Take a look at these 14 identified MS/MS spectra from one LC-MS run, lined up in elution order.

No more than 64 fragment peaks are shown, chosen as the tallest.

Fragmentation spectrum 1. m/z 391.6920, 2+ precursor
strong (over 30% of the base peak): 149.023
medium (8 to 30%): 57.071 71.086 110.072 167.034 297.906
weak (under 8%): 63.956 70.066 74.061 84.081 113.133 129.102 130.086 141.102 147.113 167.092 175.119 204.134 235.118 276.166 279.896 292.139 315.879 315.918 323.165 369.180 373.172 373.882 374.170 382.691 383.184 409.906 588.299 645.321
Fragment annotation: 70.07: P immonium, 74.06: T immonium, 84.08: K-NH3 immonium, 110.07: H immonium, 129.10: y(1)-H2O, 130.09: y(1)-NH3, 147.11: y(1), 204.13: y(2), 235.12: b(2), 323.17: y(6)++, 382.69: parent-H2O++, 383.18: parent-NH3++, 645.32: y(6)
Ranking: {"HPNTEGK": "highly likely"}
Matched intensity: 18% | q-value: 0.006 | Order taken from the database: N3-E5

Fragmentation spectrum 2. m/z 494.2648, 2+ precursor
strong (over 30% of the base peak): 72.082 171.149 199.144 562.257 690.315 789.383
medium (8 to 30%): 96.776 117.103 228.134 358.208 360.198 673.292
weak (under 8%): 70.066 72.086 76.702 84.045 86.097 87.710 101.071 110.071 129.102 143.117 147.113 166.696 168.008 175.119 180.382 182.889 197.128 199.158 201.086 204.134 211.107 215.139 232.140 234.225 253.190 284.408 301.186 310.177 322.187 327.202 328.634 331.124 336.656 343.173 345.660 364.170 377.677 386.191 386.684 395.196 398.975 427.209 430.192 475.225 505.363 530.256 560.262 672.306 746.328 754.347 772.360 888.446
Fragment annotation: 72.08: V immonium, 84.05: Q-NH3 immonium, 101.07: Q immonium, 171.15: a(2), 175.12: y(1), 199.14: b(2), 228.13: internal VQ, 232.14: y(2), 327.20: internal VVQ, 331.12: internal QSD, 336.66: y(6)-H2O++, 343.17: y(3)-NH3, 345.66: y(6)++, 360.20: y(3), 386.19: y(7)-H2O++, 386.68: y(7)-NH3++, 395.20: y(7)++, 430.19: internal VQSD, 475.23: y(4), 562.26: y(5), 672.31: y(6)-H2O, 673.29: y(6)-NH3, 690.32: y(6), 772.36: y(7)-NH3, 789.38: y(7), 888.45: y(8)
Ranking: {"VVVQSDQGR": "almost certain"}
Matched intensity: 85% | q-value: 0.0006 | Order taken from the database: none

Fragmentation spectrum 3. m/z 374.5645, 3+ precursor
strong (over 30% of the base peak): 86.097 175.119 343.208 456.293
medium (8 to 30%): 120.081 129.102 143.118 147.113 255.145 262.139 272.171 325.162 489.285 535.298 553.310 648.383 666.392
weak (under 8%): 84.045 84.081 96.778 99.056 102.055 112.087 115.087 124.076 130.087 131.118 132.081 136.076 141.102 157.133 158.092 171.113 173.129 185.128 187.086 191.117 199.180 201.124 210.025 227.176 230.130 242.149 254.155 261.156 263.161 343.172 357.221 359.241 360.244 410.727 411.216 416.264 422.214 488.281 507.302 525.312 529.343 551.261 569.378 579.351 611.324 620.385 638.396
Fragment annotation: 84.05: E-H2O immonium, 86.10: L/I immonium, 102.06: a(1), 112.09: R-NH3 immonium, 157.13: internal IA-CO, 158.09: y(1)-NH3, 175.12: y(1), 185.13: internal IA, 199.18: internal LL-CO, 227.18: internal LL, 255.15: y(2)-NH3, 272.17: y(2), 325.16: b(3)-H2O, 343.17: b(3), 343.21: y(3), 422.21: b(4)-H2O, 456.29: y(4), 525.31: a(5), 535.30: b(5)-H2O, 553.31: b(5), 569.38: y(5), 638.40: a(6), 648.38: b(6)-H2O, 666.39: b(6)
Ranking: {"EGRPLLIAPR": "almost certain"}
Matched intensity: 63% | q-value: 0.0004 | Order taken from the database: E1-R3, P4-L5

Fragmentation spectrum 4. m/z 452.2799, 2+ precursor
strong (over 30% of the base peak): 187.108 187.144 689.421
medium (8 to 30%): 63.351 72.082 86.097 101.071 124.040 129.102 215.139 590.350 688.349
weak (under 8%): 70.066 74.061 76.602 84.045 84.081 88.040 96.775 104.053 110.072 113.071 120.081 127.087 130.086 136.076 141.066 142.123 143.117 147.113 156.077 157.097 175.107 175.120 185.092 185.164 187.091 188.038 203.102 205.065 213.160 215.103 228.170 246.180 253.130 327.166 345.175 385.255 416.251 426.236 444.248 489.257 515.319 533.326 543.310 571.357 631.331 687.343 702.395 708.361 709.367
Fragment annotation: 72.08: V immonium, 74.06: a(1), 84.08: K-NH3 immonium, 86.10: L/I immonium, 129.10: y(1)-H2O, 130.09: y(1)-NH3, 147.11: y(1), 157.10: internal VG, 185.16: internal IV-CO, 187.14: a(2), 213.16: internal IV, 215.14: b(2), 228.17: y(2)-H2O, 246.18: y(2), 345.18: internal GSSL, 515.32: y(5)-H2O, 533.33: y(5), 590.35: y(6), 689.42: y(7)
Ranking: {"TIVGSSLVK": "almost certain"}
Matched intensity: 58% | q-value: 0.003 | Order taken from the database: T1-I2, S5-L7

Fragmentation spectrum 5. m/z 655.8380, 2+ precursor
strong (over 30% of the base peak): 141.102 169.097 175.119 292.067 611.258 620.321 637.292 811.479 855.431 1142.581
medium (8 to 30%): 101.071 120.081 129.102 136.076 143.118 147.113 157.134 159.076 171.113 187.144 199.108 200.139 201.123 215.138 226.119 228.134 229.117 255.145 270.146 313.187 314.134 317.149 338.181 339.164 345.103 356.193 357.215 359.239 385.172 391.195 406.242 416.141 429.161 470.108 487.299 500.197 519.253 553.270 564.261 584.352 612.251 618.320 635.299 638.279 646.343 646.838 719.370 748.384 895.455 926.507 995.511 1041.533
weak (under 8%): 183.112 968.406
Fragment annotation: 101.07: Q immonium, 141.10: a(2), 169.10: b(2), 175.12: y(1), 270.15: b(3), 313.19: internal IQA, 314.13: internal PTD, 356.19: internal NIQ, 359.24: y(3), 385.17: b(4), 406.24: y(7)++, 429.16: internal PTDD, 487.30: y(4), 500.20: b(5), 620.32: y(11)++, 646.84: parent-H2O++, 811.48: y(7), 926.51: y(8), 1041.53: y(9), 1142.58: y(10)
Ranking: {"APTDDPNIQALR": "almost certain"}
Matched intensity: 45% | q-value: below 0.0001 | Order taken from the database: P6-I8, A10-L11
Further peaks fit a co-eluting peptide: DDNAFLAASDSGK, charge 2, m/z 655.80; its peaks: 147.11: y(1), 345.10: b(3), 416.14: b(4), 564.26: y(6), 635.30: y(7), 748.38: y(8), 895.46: y(9)

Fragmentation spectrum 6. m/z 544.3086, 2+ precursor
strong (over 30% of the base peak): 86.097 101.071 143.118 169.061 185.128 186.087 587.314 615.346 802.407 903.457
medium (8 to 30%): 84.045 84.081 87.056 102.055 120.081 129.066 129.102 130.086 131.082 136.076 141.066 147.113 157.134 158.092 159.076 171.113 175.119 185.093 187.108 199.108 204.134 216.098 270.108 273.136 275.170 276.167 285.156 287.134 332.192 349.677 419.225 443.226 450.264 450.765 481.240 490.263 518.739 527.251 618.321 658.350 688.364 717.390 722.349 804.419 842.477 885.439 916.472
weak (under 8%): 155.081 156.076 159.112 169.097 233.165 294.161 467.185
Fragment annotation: 84.05: Q-NH3 immonium, 86.10: L/I immonium, 101.07: Q immonium, 157.13: a(2), 158.09: y(1)-NH3, 175.12: y(1), 185.13: b(2), 276.17: y(2), 490.26: y(4), 618.32: y(5), 717.39: y(6), 804.42: y(7)
Ranking: {"ALVSVQVDTR": "almost certain"}
Matched intensity: 25% | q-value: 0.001 | Order taken from the database: A1-L2, V7-D8

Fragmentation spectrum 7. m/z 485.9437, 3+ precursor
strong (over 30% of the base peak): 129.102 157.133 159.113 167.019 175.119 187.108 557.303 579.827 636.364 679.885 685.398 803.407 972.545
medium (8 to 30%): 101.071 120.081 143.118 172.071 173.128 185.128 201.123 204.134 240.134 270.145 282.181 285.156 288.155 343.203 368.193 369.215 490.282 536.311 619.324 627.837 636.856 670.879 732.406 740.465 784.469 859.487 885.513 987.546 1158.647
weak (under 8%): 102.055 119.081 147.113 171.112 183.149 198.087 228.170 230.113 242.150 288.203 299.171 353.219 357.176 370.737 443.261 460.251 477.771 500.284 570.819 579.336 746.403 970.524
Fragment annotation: 101.07: Q immonium, 129.10: y(1)-H2O, 147.11: y(1), 157.13: a(2), 185.13: b(2), 187.11: y(2)-NH3, 204.13: y(2), 299.17: b(3), 570.82: y(11)-NH3++, 627.84: y(12)-NH3++, 746.40: y(7), 859.49: y(8), 970.52: y(9)-NH3, 987.55: y(9)
Ranking: {"ALNGIQLDKDLAGK": "highly likely"}
Matched intensity: 20% | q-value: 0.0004 | Order taken from the database: A1-L2, G4-I5, D8-A12

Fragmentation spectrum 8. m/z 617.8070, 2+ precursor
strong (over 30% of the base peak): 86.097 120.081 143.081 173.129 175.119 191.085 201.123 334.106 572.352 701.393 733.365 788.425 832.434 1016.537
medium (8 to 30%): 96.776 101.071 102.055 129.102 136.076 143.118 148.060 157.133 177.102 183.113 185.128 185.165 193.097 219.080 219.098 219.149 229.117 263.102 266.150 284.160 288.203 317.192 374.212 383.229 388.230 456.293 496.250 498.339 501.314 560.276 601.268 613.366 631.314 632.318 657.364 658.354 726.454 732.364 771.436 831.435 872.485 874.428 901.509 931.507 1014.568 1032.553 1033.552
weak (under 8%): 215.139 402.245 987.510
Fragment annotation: 86.10: L/I immonium, 102.06: E immonium, 143.08: internal AA, 157.13: internal AI-CO, 173.13: internal LS-CO, 175.12: y(1), 183.11: internal LS-H2O, 185.13: internal AI, 191.09: a(2), 201.12: internal LS, 219.08: b(2), 229.12: internal DL, 317.19: y(3), 334.11: b(3), 388.23: y(4), 501.31: y(5), 572.35: y(6), 701.39: y(7), 788.43: y(8), 901.51: y(9), 1016.54: y(10)
Ranking: {"SMDLSEAIAAAR": "almost certain"}
Matched intensity: 53% | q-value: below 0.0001 | Order taken from the database: S1-M2

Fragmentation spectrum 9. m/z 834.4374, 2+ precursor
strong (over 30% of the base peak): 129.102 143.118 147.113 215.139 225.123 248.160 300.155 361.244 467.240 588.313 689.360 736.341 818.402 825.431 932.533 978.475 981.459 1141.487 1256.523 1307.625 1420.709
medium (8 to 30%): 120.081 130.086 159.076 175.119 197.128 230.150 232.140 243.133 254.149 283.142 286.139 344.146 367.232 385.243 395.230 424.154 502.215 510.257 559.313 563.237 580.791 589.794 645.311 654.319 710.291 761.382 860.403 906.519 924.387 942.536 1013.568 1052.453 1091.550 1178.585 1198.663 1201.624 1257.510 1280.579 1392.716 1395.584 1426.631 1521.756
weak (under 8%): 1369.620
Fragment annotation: 120.08: F immonium, 129.10: y(1)-H2O, 130.09: y(1)-NH3, 147.11: y(1), 197.13: internal IT-H2O, 215.14: internal IT, 225.12: internal IE-H2O, 230.15: y(2)-H2O, 243.13: internal IE, 248.16: y(2), 283.14: a(2), 286.14: internal GDI, 361.24: y(3), 467.24: b(3), 559.31: y(5)-H2O, 580.79: b(10)-H2O++, 589.79: b(10)++, 645.31: b(11)-H2O++, 654.32: b(11)++, 736.34: b(6), 761.38: b(13)++, 825.43: parent-H2O++, 932.53: y(8), 978.48: b(8), 1091.55: b(9), 1178.59: b(10), 1201.62: y(11), 1307.63: b(11), 1392.72: a(12), 1420.71: b(12), 1521.76: b(13)
Ranking: {"YFRPGDIELSEITK": "almost certain"}
Matched intensity: 55% | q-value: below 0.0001 | Order taken from the database: Y1-R3, P4-D6, I7-E8

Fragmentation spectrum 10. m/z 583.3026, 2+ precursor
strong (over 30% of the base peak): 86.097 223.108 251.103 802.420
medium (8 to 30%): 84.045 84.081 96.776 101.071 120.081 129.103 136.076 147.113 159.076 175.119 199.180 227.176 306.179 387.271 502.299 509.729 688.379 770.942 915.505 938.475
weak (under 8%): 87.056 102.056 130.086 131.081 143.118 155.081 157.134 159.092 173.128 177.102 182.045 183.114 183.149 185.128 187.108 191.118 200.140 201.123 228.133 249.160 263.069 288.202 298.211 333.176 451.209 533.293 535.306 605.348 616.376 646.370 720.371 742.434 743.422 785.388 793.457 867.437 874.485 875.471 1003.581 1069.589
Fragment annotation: 86.10: L/I immonium, 87.06: N immonium, 136.08: Y immonium, 159.09: W immonium, 175.12: y(1), 200.14: internal IN-CO, 223.11: a(2), 228.13: internal IN, 251.10: b(2), 288.20: y(2), 387.27: y(3), 502.30: y(4), 688.38: y(5), 785.39: y(6)-NH3, 802.42: y(6), 915.51: y(7)
Ranking: {"SYINWDVLR": "almost certain"}
Matched intensity: 49% | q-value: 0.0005 | Order taken from the database: S1-Y2

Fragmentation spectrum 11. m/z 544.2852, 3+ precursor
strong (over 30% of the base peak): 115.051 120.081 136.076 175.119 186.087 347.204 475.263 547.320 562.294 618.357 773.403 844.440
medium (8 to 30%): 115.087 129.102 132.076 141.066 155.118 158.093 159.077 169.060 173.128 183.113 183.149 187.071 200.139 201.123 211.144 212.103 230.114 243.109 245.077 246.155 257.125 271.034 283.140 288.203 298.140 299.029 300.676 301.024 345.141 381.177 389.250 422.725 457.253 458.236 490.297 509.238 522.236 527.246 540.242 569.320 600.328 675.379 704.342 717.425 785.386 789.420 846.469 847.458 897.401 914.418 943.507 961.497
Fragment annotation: 158.09: a(2), 169.06: b(2)-NH3, 175.12: y(1), 186.09: b(2), 212.10: internal AGT-H2O, 230.11: internal AGT, 257.13: b(3), 300.68: y(6)-H2O++, 389.25: y(3), 490.30: y(4), 540.24: b(7)-NH3, 547.32: y(5), 618.36: y(6), 717.43: y(7), 785.39: b(9), 846.47: y(8), 897.40: b(10)-NH3, 914.42: b(10), 961.50: y(9)
Ranking: {"ANAAGTALDEVAGTLTR": "almost certain"}
Matched intensity: 31% | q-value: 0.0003 | Order taken from the database: A1-N2, A4-L8, L15-T16

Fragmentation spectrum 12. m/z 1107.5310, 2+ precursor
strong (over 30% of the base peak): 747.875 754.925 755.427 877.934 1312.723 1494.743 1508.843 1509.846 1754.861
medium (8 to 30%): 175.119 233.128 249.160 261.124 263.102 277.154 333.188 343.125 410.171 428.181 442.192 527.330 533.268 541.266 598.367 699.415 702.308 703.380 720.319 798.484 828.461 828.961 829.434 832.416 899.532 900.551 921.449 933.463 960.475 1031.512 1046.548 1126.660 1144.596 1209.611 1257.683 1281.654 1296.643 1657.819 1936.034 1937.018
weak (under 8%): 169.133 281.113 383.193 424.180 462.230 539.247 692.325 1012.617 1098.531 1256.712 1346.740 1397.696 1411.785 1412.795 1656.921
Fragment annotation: 175.12: y(1), 333.19: y(3), 442.19: b(5)-H2O, 462.23: y(4), 533.27: y(5), 539.25: b(6)-H2O, 692.33: a(7), 702.31: b(7)-H2O, 703.38: y(7), 720.32: b(7), 747.88: y(14)++, 832.42: y(8), 877.93: y(16)++, 921.45: y(17)++, 933.46: y(9), 1046.55: y(10), 1098.53: parent-H2O++, 1209.61: y(11), 1296.64: y(12), 1397.70: y(13), 1494.74: y(14), 1657.82: y(15), 1754.86: y(16)
Ranking: {"VDGTSPYPTSYLTEGLAEASR": "almost certain"}
Matched intensity: 38% | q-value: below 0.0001 | Order taken from the database: V1-T4, G15-L16, A19-S20

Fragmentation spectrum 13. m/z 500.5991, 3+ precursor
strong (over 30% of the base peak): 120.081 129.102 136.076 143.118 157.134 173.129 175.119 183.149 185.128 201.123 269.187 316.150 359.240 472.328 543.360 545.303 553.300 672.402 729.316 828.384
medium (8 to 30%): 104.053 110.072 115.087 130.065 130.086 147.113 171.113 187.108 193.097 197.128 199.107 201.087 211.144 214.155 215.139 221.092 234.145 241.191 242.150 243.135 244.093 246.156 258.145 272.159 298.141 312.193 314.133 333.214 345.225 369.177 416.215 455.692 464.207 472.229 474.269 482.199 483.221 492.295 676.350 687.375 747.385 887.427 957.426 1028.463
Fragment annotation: 175.12: y(1), 246.16: y(2), 359.24: y(3), 472.33: y(4), 543.36: y(5), 672.40: y(6), 729.32: b(6), 828.38: b(7), 957.43: b(8), 1028.46: b(9)
Ranking: {"DNVRDEVEALLAR": "almost certain"}
Matched intensity: 24% | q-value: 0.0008 | Order taken from the database: D1-E6

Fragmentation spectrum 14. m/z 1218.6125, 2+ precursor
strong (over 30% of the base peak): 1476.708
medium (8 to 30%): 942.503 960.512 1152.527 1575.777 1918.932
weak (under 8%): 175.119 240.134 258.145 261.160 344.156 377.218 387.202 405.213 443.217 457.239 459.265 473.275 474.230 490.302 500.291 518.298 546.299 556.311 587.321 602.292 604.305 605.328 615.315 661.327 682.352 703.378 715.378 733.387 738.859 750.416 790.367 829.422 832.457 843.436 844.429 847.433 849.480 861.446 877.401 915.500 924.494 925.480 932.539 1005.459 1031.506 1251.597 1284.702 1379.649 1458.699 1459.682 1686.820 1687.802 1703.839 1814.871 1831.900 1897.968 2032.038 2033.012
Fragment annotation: 175.12: y(1), 240.13: b(3)-H2O, 258.15: b(3), 261.16: internal LF, 344.16: internal SQQ, 377.22: a(4), 387.20: b(4)-H2O, 405.21: b(4), 457.24: internal LSQQ, 459.27: y(4), 490.30: a(5), 500.29: b(5)-H2O, 518.30: b(5), 546.30: y(5), 587.32: b(6)-H2O, 605.33: b(6), 661.33: y(6), 715.38: b(7)-H2O, 733.39: b(7), 738.86: y(13)++, 790.37: y(7), 843.44: b(8)-H2O, 844.43: b(8)-NH3, 861.45: b(8), 877.40: y(8), 942.50: b(9)-H2O, 960.51: b(9), 1005.46: y(9), 1152.53: y(10), 1251.60: y(11), 1284.70: b(12), 1379.65: y(12), 1458.70: y(13)-H2O, 1459.68: y(13)-NH3, 1476.71: y(13), 1575.78: y(14), 1686.82: y(15)-NH3, 1703.84: y(15), 1814.87: y(16)-NH3, 1831.90: y(16), 1918.93: y(17)
Ranking: {"GSLFLSQQVPQVFQSEDSGNIR": "almost certain"}
Matched intensity: 87% | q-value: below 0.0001 | Order taken from the database: G1-L3, G19-I21

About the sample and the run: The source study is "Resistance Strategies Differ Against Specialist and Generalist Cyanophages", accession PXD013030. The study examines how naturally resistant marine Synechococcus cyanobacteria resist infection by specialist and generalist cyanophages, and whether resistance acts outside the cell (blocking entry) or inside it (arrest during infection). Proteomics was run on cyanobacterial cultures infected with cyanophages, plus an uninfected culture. Experimental condition: organism: Synechococcus; treatment: cyanophage infection. Digested with trypsin. For these measurements the instrument was Q Exactive and fragmentation was done by HCD.